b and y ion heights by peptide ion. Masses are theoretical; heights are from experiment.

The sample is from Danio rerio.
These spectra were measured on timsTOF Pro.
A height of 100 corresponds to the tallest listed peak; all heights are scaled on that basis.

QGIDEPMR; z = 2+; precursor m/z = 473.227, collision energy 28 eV
299.1714 [40] = b3
306.1594 [17] = y2
403.2122 [100] = y3
532.2548 [76] = y4
640.2937 [29] = b6
647.2817 [63] = y5
760.3658 [22] = y6
771.3342 [24] = b7
817.3873 [19] = y7

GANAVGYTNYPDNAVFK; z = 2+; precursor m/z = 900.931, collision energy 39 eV
243.1088 [85] = b3
294.1812 [51] = y2
314.1459 [69] = b4
393.2496 [34] = y3
413.2143 [40] = b5
464.2867 [79] = y4
470.2358 [76] = b6
578.3297 [60] = y5
633.2991 [78] = b7
693.3566 [57] = y6
734.3468 [79] = b8
790.4094 [27] = y7
848.3897 [55] = b9
953.4727 [40] = y8
1011.4531 [90] = b10
1067.5156 [13] = y9
1168.5634 [100] = y10
1388.6481 [34] = y12

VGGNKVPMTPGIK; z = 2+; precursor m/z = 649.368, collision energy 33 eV
214.1186 [8] = b3
260.1969 [10] = y2
317.2183 [15] = y3
328.1616 [12] = b4
414.2711 [57] = y4
456.2565 [19] = b5
515.3188 [13] = y5
555.3250 [42] = b6
646.3593 [12] = y6
743.4120 [100] = y7
842.4804 [31] = y8
884.4658 [4] = b9
970.5754 [4] = y9
1038.5400 [8] = b11
1141.6398 [11] = y11

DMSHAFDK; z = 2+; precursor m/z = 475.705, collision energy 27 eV
247.0747 [41] = b2
262.1397 [67] = y2
409.2082 [74] = y3
471.1656 [19] = b4
480.2453 [76] = y4
542.2028 [34] = b5
617.3042 [100] = y5
689.2712 [23] = b6
704.3362 [56] = y6
804.2981 [19] = b7
835.3767 [55] = y7

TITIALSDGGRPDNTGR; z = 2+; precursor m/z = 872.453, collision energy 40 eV
215.1390 [3] = b2
232.1404 [8] = y2
316.1867 [18] = b3
333.1881 [7] = y3
429.2708 [9] = b4
447.2310 [32] = y4
500.3079 [18] = b5
562.2580 [3] = y5
613.3920 [9] = b6
659.3107 [14] = y6
815.4119 [4] = y7
815.4509 [12] = b8
872.4333 [100] = y8
872.4724 [30] = b9
929.4548 [8] = y9
1044.4817 [6] = y10
1131.5138 [8] = y11
1297.6747 [8] = b13
1428.7190 [3] = y14

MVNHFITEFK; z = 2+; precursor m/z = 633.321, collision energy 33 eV
231.1162 [9] = b2
294.1812 [100] = y2
345.1591 [71] = b3
423.2238 [31] = y3
482.2180 [47] = b4
524.2715 [51] = y4
629.2864 [65] = b5
637.3555 [44] = y5
742.3705 [21] = b6
784.4240 [27] = y6
921.4829 [27] = y7
972.4608 [30] = b8
1035.5258 [18] = y8

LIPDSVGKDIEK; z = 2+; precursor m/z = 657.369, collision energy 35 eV
227.1754 [6] = b2
276.1554 [8] = y2
389.2395 [30] = y3
439.2551 [11] = b4
504.2664 [40] = y4
526.2871 [5] = b5
625.3555 [16] = b6
632.3614 [31] = y5
689.3828 [100] = y6
788.4512 [25] = y7
875.4833 [28] = y8
925.4989 [2] = b9
990.5102 [9] = y9
1087.5630 [11] = y10

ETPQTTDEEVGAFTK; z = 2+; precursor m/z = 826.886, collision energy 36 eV
395.2289 [33] = y3
456.2089 [19] = b4
466.2660 [14] = y4
523.2875 [65] = y5
557.2566 [38] = b5
622.3559 [46] = y6
658.3043 [17] = b6
751.3985 [100] = y7
773.3312 [94] = b7
880.4411 [13] = y8
995.4680 [45] = y9
1096.5157 [32] = y10
1197.5634 [16] = y11
1422.6747 [13] = y13

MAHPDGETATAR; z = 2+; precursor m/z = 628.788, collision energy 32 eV
340.1438 [100] = b3
418.2408 [46] = y4
519.2885 [44] = y5
552.2235 [15] = b5
609.2449 [30] = b6
705.3526 [80] = y7
738.2875 [61] = b7
820.3795 [14] = y8
917.4323 [62] = y9